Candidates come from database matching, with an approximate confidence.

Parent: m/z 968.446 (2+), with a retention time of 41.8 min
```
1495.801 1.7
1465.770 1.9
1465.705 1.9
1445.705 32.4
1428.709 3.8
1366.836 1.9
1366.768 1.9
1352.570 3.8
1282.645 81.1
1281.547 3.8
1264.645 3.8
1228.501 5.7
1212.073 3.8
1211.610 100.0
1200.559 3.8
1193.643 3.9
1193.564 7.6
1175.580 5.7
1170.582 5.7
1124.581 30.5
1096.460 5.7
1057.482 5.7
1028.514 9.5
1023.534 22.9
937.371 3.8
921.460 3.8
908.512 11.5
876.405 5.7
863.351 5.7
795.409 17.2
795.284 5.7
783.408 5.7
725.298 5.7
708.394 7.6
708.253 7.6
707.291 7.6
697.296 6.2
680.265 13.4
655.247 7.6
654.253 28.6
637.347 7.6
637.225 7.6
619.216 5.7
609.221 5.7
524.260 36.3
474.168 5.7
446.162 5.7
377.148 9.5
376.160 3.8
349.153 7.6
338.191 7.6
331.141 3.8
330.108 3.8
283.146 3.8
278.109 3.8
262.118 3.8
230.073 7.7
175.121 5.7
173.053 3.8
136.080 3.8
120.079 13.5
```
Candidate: DGGFNYASTDLSALWYR
Confidence: 0.99
PTMs: none | Calculated monoisotopic mass: 1934.8799 Da | Share of listed intensity explained: 76% | Backbone bonds with an ion: 14 of 16 | Neutral mass: 1934.877 Da
Peak annotations:
```
1495.801 1.7 unknown
1465.770 1.9 unknown
1465.705 1.9 unknown
1445.705 32.4 y12
1428.709 3.8 unknown
1366.836 1.9 unknown
1366.768 1.9 unknown
1352.570 3.8 unknown
1282.645 81.1 y11
1281.547 3.8 b13-H2O
1264.645 3.8 y11-H2O
1228.501 5.7 b12
1212.073 3.8 unknown
1211.610 100.0 y10
1200.559 3.8 unknown
1193.643 3.9 unknown
1193.564 7.6 unknown
1175.580 5.7 unknown
1170.582 5.7 unknown
1124.581 30.5 y9
1096.460 5.7 unknown
1057.482 5.7 unknown
1028.514 9.5 unknown
1023.534 22.9 y8
937.371 3.8 unknown
921.460 3.8 unknown
908.512 11.5 y7
876.405 5.7 unknown
863.351 5.7 unknown
795.409 17.2 y6
795.284 5.7 b8-NH3
783.408 5.7 unknown
725.298 5.7 b7
708.394 7.6 y5
708.253 7.6 b7-NH3
707.291 7.6 b7-H2O
697.296 6.2 a7
680.265 13.4 unknown
655.247 7.6 unknown
654.253 28.6 b6
637.347 7.6 y4
637.225 7.6 b6-NH3
619.216 5.7 unknown
609.221 5.7 unknown
524.260 36.3 y3
474.168 5.7 b5-NH3
446.162 5.7 unknown
377.148 9.5 b4
376.160 3.8 internal GGFN
349.153 7.6 a4
338.191 7.6 unknown
331.141 3.8 unknown
330.108 3.8 unknown
283.146 3.8 unknown
278.109 3.8 unknown
262.118 3.8 internal FN
230.073 7.7 b3
175.121 5.7 y1
173.053 3.8 b2
136.080 3.8 unknown
120.079 13.5 immonium F
```

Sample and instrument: Sample from Actinidia chinensis. Digestion protease: trypsin. Instrument for these spectra: TripleTOF 6600.